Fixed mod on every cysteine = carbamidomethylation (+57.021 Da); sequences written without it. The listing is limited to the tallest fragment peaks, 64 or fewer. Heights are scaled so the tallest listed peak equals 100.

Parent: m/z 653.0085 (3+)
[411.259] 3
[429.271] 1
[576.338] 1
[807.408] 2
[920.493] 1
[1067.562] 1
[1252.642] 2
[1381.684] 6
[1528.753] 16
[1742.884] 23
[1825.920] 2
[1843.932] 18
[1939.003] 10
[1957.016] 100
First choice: ITK(+86.04)FENAFLSHVISQH, probability 90%
Modified residues: hydroxyisobutyrylation on K3
Chemical formula: C90H137N23O26
Error: -3.5 ppm
Share of listed intensity explained: 95%
Bonds covered: 8 of 15
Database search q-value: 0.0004
Protein: ATP synthase F(1) complex subunit alpha, mitochondrial (Atp5f1a, Q03265)
Residues: 504-519
Precursor neutral mass: 1956.004 Da
Cleavage: one end was not made by the enzyme
Annotation: 411.259 = b3-H2O; 429.271 = b3; 576.338 = b4; 807.408 = y7; 920.493 = y8; 1067.562 = y9; 1252.642 = y11; 1381.684 = y12; 1528.753 = y13; 1742.884 = y14; 1825.920 = y15-H2O; 1843.932 = y15; 1957.016 = precursor

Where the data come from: The sample under study is from Mus musculus. Recorded for this sample: material: kidney. The protein sample was treated with trypsin for digestion. The mass spectrometer was timsTOF Pro. These are deconvoluted peaks, so an ion of higher charge, the precursor included, can appear at its 1+ m/z.